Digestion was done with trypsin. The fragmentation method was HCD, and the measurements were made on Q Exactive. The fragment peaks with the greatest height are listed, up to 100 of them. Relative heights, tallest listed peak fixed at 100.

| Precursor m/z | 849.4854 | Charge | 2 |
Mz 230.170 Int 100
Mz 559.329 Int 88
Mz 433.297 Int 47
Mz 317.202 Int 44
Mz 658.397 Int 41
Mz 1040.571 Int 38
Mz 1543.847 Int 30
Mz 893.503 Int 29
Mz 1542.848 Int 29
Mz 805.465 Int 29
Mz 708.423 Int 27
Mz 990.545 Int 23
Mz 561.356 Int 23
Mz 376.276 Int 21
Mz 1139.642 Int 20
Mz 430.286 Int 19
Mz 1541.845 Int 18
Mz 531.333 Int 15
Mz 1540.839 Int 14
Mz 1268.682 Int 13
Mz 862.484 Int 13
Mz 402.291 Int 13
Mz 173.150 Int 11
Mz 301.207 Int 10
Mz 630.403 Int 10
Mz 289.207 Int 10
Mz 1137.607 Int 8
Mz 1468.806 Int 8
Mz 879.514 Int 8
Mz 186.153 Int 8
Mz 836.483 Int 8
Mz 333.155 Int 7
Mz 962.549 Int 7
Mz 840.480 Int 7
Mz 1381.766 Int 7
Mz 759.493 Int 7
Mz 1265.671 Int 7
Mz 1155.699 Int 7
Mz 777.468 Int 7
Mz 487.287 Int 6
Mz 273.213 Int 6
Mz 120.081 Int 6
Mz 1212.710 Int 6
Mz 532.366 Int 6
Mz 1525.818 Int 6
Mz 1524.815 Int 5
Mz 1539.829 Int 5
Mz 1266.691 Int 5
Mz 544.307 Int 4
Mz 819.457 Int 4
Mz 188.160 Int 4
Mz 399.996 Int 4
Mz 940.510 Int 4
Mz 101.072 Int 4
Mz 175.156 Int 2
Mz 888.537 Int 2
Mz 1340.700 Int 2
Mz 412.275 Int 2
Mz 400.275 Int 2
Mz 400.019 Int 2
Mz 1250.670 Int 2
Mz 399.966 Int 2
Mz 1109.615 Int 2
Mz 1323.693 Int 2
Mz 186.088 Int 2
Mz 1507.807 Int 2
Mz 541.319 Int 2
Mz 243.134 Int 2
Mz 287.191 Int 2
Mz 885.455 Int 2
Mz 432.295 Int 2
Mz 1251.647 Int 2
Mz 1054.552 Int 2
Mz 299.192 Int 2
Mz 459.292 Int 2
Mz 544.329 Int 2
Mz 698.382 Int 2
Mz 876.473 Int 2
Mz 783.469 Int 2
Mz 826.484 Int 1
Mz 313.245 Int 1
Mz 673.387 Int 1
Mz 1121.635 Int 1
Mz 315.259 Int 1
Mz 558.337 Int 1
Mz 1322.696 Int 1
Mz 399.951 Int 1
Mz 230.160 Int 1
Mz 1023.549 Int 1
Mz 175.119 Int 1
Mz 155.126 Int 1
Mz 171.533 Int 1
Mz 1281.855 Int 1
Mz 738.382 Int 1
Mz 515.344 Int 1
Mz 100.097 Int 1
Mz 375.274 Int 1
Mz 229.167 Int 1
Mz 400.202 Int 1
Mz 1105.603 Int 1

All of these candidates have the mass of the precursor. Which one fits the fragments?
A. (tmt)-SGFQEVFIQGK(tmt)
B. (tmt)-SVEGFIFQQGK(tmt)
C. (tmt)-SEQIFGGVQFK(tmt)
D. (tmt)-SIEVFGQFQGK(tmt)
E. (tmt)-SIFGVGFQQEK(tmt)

D, (tmt)-SIEVFGQFQGK(tmt). b and y ions matched in the spectrum: 8 for A, 10 for B, 4 for C, 20 for D and 7 for E.

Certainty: 0.99
Fragment ions: Q immonium 101.072, F immonium 120.081, internal GQ 186.088, whole tag 230.170, internal IE 243.134, a1+ 289.207, b1+ 317.202, internal FGQ 333.155, y1+ 376.276, a2+ 402.291, b2-H2O+ 412.275, b2+ 430.286, y2+ 433.297, a3+ 531.333, b3-H2O+ 541.319, y3-NH3+ 544.329, b3+ 559.329, y3+ 561.356, a4+ 630.403, b4+ 658.397, y4+ 708.423, a5+ 777.468, b5+ 805.465, y5-NH3+ 819.457, y5+ 836.483, precursor-H2O++ 840.480, b6+ 862.484, y6-NH3+ 876.473, y6+ 893.503, a7+ 962.549, b7+ 990.545, y7-NH3+ 1023.549, y7+ 1040.571, a8+ 1109.615, b8+ 1137.607, y8+ 1139.642, y9-H2O+ 1250.670, y9-NH3+ 1251.647, b9+ 1265.671, y9+ 1268.682, b10+ 1322.696, b10+ M+1 1323.693, y10+ 1381.766